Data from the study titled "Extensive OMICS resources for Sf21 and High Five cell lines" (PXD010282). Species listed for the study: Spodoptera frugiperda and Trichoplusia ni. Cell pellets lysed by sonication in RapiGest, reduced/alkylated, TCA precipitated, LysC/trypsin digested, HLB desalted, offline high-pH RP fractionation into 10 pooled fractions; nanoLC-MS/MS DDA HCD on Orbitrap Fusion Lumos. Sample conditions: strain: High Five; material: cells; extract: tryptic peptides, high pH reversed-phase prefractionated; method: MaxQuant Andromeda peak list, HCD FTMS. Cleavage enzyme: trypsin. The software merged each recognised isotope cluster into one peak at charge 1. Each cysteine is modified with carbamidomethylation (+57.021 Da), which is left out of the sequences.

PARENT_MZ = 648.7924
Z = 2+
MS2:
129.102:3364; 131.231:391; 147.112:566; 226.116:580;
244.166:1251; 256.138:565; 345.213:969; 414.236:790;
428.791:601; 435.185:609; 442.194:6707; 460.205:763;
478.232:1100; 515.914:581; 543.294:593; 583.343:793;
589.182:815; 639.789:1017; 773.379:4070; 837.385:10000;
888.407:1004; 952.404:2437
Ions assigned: 147.112 [y1 +K], 244.166 [y2 +P], 478.232 [y4 +SM[Oxidation]], 837.385 [y7 +PFD], 952.404 [y8 +D], 460.205 [b4], 129.102 [y1-H2O], 414.236 [y4-CH4SO], 773.379 [y7-CH4SO], 888.407 [y8-CH4SO], 442.194 [b4-H2O], 639.789 [prec-H2O(2+)]
Possible sequences:
1) ESKDPFDSM[Oxidation]PK - 99%
Modified residues: oxidation on M9
Residues whose order the peaks leave open: E1-K3, P5-D7, S8-M9